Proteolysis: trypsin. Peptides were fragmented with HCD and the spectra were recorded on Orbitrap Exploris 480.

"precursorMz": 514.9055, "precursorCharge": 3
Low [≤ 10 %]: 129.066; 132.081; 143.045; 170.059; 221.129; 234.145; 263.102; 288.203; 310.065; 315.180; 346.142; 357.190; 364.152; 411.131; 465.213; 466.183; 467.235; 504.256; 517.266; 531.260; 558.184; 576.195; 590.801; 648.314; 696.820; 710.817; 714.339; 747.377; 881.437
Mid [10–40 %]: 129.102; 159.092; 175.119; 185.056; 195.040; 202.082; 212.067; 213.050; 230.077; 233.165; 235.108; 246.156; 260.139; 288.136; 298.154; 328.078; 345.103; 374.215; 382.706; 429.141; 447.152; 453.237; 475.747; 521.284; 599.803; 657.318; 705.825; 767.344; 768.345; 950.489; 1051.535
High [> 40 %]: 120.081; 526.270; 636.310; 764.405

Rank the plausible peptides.
DNDFTWKDFQAR, high

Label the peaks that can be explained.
{"120.081": "immonium F", "159.092": "immonium W", "175.119": "y_1", "202.082": "a_2", "212.067": "b_2-H2O", "213.050": "b_2-NH3", "230.077": "b_2", "235.108": "internal DF-CO", "246.156": "y_2", "260.139": "internal TW-CO", "263.102": "internal DF", "288.136": "internal TW", "315.180": "internal WK", "328.078": "b_3-NH3", "345.103": "b_3", "346.142": "internal DFT-H2O", "357.190": "y_3-NH3", "364.152": "internal DFT", "374.215": "y_3", "382.706": "y_6++", "467.235": "y_7-NH3++", "475.747": "y_7++", "504.256": "y_4-NH3", "517.266": "y_8-H2O++", "521.284": "y_4", "526.270": "y_8++", "531.260": "internal TWKD", "576.195": "b_5-NH3", "590.801": "y_9-H2O++", "599.803": "y_9++", "636.310": "y_5", "648.314": "y_10-H2O++", "657.318": "y_10++", "705.825": "y_11-NH3++", "714.339": "y_11++", "747.377": "y_6-NH3", "764.405": "y_6", "950.489": "y_7", "1051.535": "y_8"}

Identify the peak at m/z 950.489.
The ion y_7 gives the peak at m/z 950.489; it corresponds to the last 7 residues (WKDFQAR), charge 1+.

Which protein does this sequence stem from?
Methionine--tRNA ligase (metG, F0RBD4, Cellulophaga lytica), residues 377 to 388.